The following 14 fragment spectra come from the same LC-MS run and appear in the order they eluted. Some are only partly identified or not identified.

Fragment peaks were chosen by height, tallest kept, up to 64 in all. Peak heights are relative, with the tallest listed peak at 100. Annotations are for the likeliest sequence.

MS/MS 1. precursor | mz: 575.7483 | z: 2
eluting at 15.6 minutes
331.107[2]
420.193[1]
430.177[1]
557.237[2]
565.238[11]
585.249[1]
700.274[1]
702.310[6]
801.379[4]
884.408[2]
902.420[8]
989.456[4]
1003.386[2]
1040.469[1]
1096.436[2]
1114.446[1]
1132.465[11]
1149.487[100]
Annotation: 702.310: y6, 801.379: y7, 902.420: y8, 989.456: y9, 585.249: b5, 700.274: b6, 1003.386: b9, 884.408: y8-H2O, 331.107: b3-H2O, 430.177: b4-H2O, 1149.487: p
Possible sequences:
1. C[Carbamidomethyl]STVHDSSEK selected as M+1	0.99
Modifications: carbamidomethylation on C1
Bonds covered: 7 of 9
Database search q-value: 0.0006

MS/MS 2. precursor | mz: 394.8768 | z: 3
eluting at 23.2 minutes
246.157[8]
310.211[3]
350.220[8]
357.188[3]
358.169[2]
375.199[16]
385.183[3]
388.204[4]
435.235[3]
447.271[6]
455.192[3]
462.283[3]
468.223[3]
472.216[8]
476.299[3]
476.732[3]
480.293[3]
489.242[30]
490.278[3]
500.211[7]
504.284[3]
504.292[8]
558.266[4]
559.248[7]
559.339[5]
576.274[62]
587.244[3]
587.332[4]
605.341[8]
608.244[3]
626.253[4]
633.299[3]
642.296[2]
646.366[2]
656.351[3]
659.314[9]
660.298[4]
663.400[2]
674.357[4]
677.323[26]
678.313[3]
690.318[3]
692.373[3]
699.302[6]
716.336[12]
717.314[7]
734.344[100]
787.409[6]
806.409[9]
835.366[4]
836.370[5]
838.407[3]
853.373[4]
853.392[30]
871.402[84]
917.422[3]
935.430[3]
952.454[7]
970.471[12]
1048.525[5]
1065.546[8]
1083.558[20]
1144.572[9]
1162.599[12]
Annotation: 246.157: y2, 375.199: y3, 489.242: y4, 576.274: y5, 677.323: y6, 734.344: y7, 871.402: y8, 970.471: y9, 1083.558: y10, 310.211: b3, 447.271: b4, 504.292: b5, 605.341: b6, 692.373: b7, 806.409: b8, 357.188: y3-H2O, 358.169: y3-NH3, 472.216: y4-NH3, 558.266: y5-H2O, 559.248: y5-NH3, 659.314: y6-H2O, 660.298: y6-NH3, 716.336: y7-H2O, 717.314: y7-NH3, 853.392: y8-H2O, 952.454: y9-H2O, 476.732: y9-H2O++, 1065.546: y10-H2O, 587.332: b6-H2O, 674.357: b7-H2O, 476.299: a5, 388.204: p-H2O+++, 350.220: LVH internal
Possible sequences:
1. PLVHGTSNEAR selected as M+2	0.99
Modifications: none
Bonds covered: 9 of 10
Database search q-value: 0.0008

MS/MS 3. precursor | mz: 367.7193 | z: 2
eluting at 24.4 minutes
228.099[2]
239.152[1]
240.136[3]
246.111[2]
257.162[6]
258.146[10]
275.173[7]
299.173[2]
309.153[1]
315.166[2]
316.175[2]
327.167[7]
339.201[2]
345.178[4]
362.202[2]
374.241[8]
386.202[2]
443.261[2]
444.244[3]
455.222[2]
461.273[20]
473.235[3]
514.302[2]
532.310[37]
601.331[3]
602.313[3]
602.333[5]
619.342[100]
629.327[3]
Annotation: 275.173: y2, 374.241: y3, 461.273: y4, 532.310: y5, 619.342: y6, 257.162: y2-H2O, 258.146: y2-NH3, 443.261: y4-H2O, 444.244: y4-NH3, 514.302: y5-H2O, 601.331: y6-H2O, 602.313: y6-NH3, 228.099: SAS-H2O internal, 246.111: SAS internal, 315.166: SVQ internal, 345.178: SASV internal, 386.202: ASVQ internal, 602.333: y6-H2O isotope
Possible sequences:
1. LSASVQK selected as M+2	0.99
Modifications: none
Bonds covered: 5 of 6
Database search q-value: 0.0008

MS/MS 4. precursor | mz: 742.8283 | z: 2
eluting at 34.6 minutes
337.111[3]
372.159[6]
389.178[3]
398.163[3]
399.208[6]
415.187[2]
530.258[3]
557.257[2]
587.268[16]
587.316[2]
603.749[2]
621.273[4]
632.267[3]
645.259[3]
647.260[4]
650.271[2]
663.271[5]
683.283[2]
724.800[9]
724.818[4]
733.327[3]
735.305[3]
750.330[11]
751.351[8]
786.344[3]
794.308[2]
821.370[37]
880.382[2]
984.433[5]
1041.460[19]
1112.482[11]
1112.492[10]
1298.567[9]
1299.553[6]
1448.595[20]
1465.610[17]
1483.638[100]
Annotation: 399.208: y3, 530.258: y4, 587.268: y5, 750.330: y6, 821.370: y7, 984.433: y8, 1041.460: y9, 1112.492: y10, 621.273: y11++, 1298.567: y12, 372.159: b4, 663.271: b7, 645.259: b7-H2O, 733.327: p-H2O++, 1483.638: p
Possible sequences:
1. GQGEAGYAYGMSHR selected as M+1	0.99
Modifications: none
Bonds covered: 10 of 13
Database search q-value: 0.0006

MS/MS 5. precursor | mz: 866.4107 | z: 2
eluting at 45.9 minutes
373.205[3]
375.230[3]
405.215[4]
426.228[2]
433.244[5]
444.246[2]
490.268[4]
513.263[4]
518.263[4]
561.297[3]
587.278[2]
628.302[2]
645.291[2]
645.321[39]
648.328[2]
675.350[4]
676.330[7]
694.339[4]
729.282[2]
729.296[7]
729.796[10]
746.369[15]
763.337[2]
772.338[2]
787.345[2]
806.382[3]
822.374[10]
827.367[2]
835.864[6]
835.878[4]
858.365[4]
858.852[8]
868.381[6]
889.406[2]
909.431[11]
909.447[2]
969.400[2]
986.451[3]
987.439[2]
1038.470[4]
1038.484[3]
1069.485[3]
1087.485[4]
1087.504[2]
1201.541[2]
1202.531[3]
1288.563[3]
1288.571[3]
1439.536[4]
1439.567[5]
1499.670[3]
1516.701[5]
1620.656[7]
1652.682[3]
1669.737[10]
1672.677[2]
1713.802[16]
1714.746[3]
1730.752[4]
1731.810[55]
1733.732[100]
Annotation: 433.244: y4, 645.321: y6, 746.369: y7, 909.431: y8, 1038.470: y9, 1201.541: y10, 1288.571: y11, 373.205: b4, 444.246: b5, 694.339: b7, 986.451: b9, 1087.485: b10, 628.302: y6-NH3, 1499.670: y14-H2O, 426.228: b5-H2O, 513.263: b6-H2O, 676.330: b7-H2O, 1069.485: b10-H2O, 1731.810: p
Possible sequences:
1. TLASASYEYTPN[Deamidated]ASQK	0.90
Modifications: deamidation on N12
Bonds covered: 8 of 15
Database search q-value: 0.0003

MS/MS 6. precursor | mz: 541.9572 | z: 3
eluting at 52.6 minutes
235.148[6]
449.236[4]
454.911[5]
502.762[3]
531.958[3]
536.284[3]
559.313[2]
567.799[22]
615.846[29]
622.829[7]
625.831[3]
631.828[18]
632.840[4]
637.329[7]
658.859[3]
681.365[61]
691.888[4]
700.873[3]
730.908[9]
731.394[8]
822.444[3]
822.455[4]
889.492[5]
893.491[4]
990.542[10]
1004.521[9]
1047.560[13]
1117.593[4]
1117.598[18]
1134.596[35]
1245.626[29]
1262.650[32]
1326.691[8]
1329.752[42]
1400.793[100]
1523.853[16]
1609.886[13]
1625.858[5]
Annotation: 637.329: y5, 822.444: y6, 893.491: y7, 990.542: y8, 1047.560: y9, 1134.596: y10, 567.799: y10++, 1262.650: y11, 631.828: y11++, 681.365: y12++, 730.908: y13++, 1245.626: y11-NH3, 622.829: y11-H2O++, 235.148: a2, 536.284: p-NH3+++
Possible sequences:
1. YVVQSGPAK[Carbamidomethyl]DLSFR	0.75
2. something unlisted	0.25

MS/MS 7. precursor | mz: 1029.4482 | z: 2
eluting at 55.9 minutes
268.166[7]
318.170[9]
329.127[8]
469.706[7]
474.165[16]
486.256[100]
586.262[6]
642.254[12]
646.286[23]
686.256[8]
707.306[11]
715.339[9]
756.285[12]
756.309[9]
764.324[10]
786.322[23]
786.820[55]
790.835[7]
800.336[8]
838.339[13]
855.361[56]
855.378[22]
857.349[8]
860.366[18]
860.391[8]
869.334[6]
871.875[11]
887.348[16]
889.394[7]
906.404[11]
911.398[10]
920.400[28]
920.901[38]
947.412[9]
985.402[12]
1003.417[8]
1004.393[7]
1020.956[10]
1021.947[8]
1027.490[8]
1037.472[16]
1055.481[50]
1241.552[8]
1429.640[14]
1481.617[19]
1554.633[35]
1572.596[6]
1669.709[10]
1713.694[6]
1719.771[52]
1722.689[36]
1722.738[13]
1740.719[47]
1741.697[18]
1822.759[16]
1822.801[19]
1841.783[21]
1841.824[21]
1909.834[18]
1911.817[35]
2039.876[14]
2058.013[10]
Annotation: 318.170: y3, 486.256: y5, 646.286: y6, 1003.417: y10, 474.165: b4, 642.254: b6, 756.309: b7, 855.361: b8, 1055.481: b10, 1241.552: b12, 1669.709: b16, 1740.719: b17, 800.336: y8-NH3, 985.402: y10-H2O, 838.339: b8-NH3, 1037.472: b10-H2O, 1554.633: b15-H2O, 1722.738: b17-H2O, 1822.759: b18-NH3, 1027.490: a10, 268.166: PAV internal, 329.127: C[Carbamidomethyl]PA internal
Possible sequences:
1. C[Carbamidomethyl]PDTPANVTVDANGC[Carbamidomethyl]PAVAE	0.99
Modifications: carbamidomethylation on C1 and carbamidomethylation on C15
Bonds covered: 10 of 19
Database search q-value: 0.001
Specificity: one end was not made by the enzyme

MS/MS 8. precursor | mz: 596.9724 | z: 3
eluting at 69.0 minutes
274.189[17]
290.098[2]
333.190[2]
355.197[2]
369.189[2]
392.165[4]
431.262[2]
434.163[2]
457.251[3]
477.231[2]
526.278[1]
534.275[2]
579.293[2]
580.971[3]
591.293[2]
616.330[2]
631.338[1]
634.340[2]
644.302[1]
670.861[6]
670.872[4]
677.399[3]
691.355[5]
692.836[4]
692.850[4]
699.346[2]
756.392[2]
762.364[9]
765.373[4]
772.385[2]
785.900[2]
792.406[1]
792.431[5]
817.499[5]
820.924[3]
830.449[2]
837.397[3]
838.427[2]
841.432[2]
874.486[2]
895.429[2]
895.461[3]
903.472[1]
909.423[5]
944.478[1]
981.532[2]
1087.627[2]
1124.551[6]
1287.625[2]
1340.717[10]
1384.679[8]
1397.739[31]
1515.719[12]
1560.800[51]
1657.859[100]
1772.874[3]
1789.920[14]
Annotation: 274.189: y2, 1340.717: y11, 670.861: y11++, 1397.739: y12, 1560.800: y13, 1657.859: y14, 392.165: b3, 644.302: b11++, 1515.719: b13, 772.385: y13-NH3++, 820.924: y14-NH3++, 591.293: p-NH3+++
Possible sequences:
1. MPYGPEVIREDLDVR	0.80
2. something unlisted	0.20

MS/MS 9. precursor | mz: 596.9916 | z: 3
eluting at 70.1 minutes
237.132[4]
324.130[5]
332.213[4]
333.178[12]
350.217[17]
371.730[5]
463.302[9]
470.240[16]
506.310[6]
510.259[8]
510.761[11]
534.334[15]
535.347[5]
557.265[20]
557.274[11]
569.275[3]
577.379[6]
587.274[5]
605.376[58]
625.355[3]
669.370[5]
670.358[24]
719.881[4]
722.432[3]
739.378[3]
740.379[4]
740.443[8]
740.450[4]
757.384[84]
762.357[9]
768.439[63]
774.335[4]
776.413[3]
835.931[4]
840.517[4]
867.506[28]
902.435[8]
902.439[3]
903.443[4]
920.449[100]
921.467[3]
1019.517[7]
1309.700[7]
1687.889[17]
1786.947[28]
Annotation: 333.178: y3, 470.240: y4, 557.265: y5, 670.358: y6, 757.384: y7, 920.449: y8, 1019.517: y9, 510.259: y9++, 1687.889: y15, 237.132: b2, 350.217: b3, 463.302: b4, 534.334: b5, 605.376: b6, 768.439: b7, 867.506: b8, 739.378: y7-H2O, 902.435: y8-H2O, 835.931: y15-NH3++, 332.213: b3-H2O, 577.379: a6, 740.443: a7, 1786.947: p, 324.130: HGE internal, 510.761: y9++ isotope, 740.379: y7-H2O isotope, 903.443: y8-H2O isotope
Possible sequences:
1. VHLLAAYVYSLSHGEK selected as M+2	0.99
Modifications: none
Bonds covered: 13 of 15
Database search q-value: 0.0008

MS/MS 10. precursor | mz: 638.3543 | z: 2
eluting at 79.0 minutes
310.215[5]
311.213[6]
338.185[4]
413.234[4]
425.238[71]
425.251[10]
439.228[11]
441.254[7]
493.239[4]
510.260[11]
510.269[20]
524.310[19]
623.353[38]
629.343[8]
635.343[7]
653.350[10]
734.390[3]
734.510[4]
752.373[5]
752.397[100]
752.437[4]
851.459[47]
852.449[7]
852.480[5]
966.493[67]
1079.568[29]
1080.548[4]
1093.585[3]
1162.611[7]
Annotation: 338.185: y2, 439.228: y3, 510.269: y4, 623.353: y5, 752.397: y6, 1093.585: y9, 1162.611: y10, 524.310: b5, 653.350: b6, 493.239: y4-NH3, 734.390: y6-H2O, 635.343: b6-H2O, 629.343: p-H2O++
Possible sequences:
1. LS[Dehydrated]LDIEIATYR	0.80
2. LSLD[Dehydrated]IEIATYR	0.10
Too few site-determining ions to place the modification firmly.

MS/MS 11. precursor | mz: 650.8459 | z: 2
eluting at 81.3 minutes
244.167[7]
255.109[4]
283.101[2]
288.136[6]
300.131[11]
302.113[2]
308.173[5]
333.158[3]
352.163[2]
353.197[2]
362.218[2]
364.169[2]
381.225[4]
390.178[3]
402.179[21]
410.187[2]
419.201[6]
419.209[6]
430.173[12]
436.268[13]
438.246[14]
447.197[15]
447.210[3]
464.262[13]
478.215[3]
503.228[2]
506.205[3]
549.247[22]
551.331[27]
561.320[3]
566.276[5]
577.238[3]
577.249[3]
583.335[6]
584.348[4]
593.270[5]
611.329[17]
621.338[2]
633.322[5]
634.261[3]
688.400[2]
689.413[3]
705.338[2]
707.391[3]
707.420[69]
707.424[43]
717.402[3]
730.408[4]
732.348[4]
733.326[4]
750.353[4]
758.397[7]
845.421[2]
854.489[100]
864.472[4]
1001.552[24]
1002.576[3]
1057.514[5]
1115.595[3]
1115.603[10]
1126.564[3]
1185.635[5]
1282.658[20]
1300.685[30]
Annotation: 244.167: y2, 381.225: y3, 438.246: y4, 551.331: y5, 707.420: y7, 854.489: y8, 1001.552: y9, 1115.603: y10, 300.131: b4, 447.197: b5, 750.353: b8, 1057.514: b11, 283.101: b4-NH3, 430.173: b5-NH3, 577.238: b6-NH3, 634.261: b7-NH3, 732.348: b8-H2O, 733.326: b8-NH3, 845.421: b9-H2O, 419.201: a5, 1300.685: p, 308.173: LGH internal, 333.158: ANF internal, 352.163: FFG internal, 390.178: GANF internal
Possible sequences:
1. GGANFFGVLGHPK	0.99
Modifications: none
Bonds covered: 8 of 12
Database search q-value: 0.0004
Specificity: one end was not made by the enzyme

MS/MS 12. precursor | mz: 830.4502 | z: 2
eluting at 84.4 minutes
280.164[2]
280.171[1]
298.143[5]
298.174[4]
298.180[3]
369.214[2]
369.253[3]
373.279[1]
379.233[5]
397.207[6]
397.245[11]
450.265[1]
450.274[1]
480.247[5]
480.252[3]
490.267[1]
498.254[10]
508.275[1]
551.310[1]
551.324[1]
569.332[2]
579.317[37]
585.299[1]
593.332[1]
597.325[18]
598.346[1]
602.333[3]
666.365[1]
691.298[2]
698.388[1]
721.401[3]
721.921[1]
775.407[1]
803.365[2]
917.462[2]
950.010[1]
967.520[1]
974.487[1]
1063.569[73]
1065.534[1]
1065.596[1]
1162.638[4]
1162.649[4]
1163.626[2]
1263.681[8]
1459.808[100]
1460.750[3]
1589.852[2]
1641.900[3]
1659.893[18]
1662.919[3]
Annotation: 373.279: y3, 1063.569: y9, 1162.638: y10, 1263.681: y11, 1459.808: y13, 298.143: b3, 397.207: b4, 498.254: b5, 597.325: b6, 721.401: y13-H2O++, 480.247: b5-H2O, 579.317: b6-H2O, 369.214: a4, 569.332: a6, 1659.893: p, 280.164: PVT-H2O internal, 298.174: PVT internal, 397.245: PVTV internal, 691.298: PSYIN[Deamidated]D internal
Possible sequences:
1. AEPVTVPSYIN[Deamidated]DIIK	0.80
2. something unlisted	0.20

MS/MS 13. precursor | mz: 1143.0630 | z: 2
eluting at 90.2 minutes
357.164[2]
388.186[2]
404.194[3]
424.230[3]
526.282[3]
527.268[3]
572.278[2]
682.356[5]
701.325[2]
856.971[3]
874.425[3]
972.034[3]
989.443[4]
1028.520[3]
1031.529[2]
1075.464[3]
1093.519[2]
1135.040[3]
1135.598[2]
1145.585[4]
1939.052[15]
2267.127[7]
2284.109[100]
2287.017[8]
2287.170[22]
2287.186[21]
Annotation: 404.194: y3, 1028.520: y9, 424.230: b3, 874.425: b6, 989.443: b7, 2284.109: p
Possible sequences:
1. FYLTWYDGPLPSAQQLC[Carbamidomethyl]PK selected as M+1	0.90
Modifications: carbamidomethylation on C17
Bonds covered: 5 of 18
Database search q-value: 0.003

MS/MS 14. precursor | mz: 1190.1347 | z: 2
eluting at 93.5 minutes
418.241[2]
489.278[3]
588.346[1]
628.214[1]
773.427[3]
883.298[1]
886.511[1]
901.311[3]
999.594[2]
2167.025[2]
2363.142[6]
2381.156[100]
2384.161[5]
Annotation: no assignments
Possible sequences: no reliable match

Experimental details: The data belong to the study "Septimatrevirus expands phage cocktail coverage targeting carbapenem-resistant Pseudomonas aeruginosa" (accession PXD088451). Proteolysis: trypsin. The peptides were measured on timsTOF HT.